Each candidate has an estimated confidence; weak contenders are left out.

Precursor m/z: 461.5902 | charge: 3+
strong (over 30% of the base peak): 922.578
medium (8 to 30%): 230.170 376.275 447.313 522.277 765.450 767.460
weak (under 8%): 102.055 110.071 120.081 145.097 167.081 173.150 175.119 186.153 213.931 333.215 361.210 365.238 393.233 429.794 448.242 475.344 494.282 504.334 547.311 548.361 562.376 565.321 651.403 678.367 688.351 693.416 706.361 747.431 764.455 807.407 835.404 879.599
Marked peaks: {"376.275": "y1 +K(tmt)", "447.313": "y2 +A", "548.361": "y3 +T", "393.233": "b1 +(tmt)-Y", "522.277": "b2 +E", "706.361": "b4 +PS", "835.404": "b5 +E", "688.351": "b4-18", "365.238": "a1", "494.282": "a2", "678.367": "a4", "807.407": "a5", "102.055": "imm. E", "230.170": "intact tag"}
Possible peptides: {"(tmt)-YEPSETAK(tmt)": "firm, 99%"}
Calculated monoisotopic mass: 1381.7495 Da
Error: -0.5 ppm
Matched intensity: 32%
Bonds covered: 6 of 7
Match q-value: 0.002
Protein: 1-phosphatidylinositol 4,5-bisphosphate phosphodiesterase delta-1 (PLCD1, P51178)
Location: 258-265
Protein's organism: Homo sapiens
Stretches of unproven order: P3-S4

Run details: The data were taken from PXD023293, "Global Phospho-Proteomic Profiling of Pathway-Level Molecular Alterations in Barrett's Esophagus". In terms of species, the sample is from Homo sapiens. Conditions of this sample: material: esophageal biopsy; multiplexed: Barrett's esophagus, paired adjacent normal and non-Barrett's control biopsies. The peptides result from digestion with trypsin. Instrument used: Q Exactive HF-X. Peaks come from MaxQuant's processed lists, in which most multiply charged fragments are given as 1+.